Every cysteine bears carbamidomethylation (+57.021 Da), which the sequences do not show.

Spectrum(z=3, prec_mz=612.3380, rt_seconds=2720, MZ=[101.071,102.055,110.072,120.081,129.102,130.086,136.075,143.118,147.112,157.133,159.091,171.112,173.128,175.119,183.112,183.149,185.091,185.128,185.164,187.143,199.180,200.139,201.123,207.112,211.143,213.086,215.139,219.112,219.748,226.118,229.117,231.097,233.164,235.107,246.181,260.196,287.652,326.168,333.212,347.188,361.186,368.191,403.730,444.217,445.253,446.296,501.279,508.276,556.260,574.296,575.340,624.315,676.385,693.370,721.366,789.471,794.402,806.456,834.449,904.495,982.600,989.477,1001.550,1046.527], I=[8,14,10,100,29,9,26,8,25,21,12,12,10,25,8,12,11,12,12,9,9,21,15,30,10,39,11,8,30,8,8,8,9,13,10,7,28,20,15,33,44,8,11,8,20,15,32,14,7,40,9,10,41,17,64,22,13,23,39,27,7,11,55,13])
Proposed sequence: PPLHEFLPDLTELSVK, probability 99%
PTMs: none; Chemical formula: C86H135N19O25; Calculated monoisotopic mass: 1833.9877 Da; Precursor error: +2.5 ppm; Backbone bonds with an ion: 12 of 15; Measured neutral mass: 1833.992 Da; Peptide ends: one end was not made by the enzyme; Order taken from the database: P1-H4
Marked peaks:
147.11  y1+
246.18  y2+
333.21  y3+
446.30  y4+
575.34  y5+
676.39  y6+
789.47  y7+
904.50  y8+
1001.55  y9+
501.28  y9++
445.25  b4+
574.30  b5+
287.65  b5++
721.37  b6+
361.19  b6++
834.45  b7+
1046.53  b9+
129.10  y1-H2O+
130.09  y1-NH3+
215.14  y4-NH3++
693.37  a6+
806.46  a7+
173.13  internal LS-CO
183.11  internal LS-H2O
183.15  internal PL-CO
185.09  internal PD-CO
201.12  internal LS
211.14  internal PL
213.09  internal PD
229.12  internal DL
231.10  internal TE
326.17  internal LPD
556.26  internal PDLTE
624.32  internal PLHEF
102.06  immonium E
110.07  immonium H
120.08  immonium F

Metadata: The sample: organism: Homo sapiens; material: ancient dental calculus; protein fraction: insoluble (GuHCl). Digestion of the proteins employed trypsin.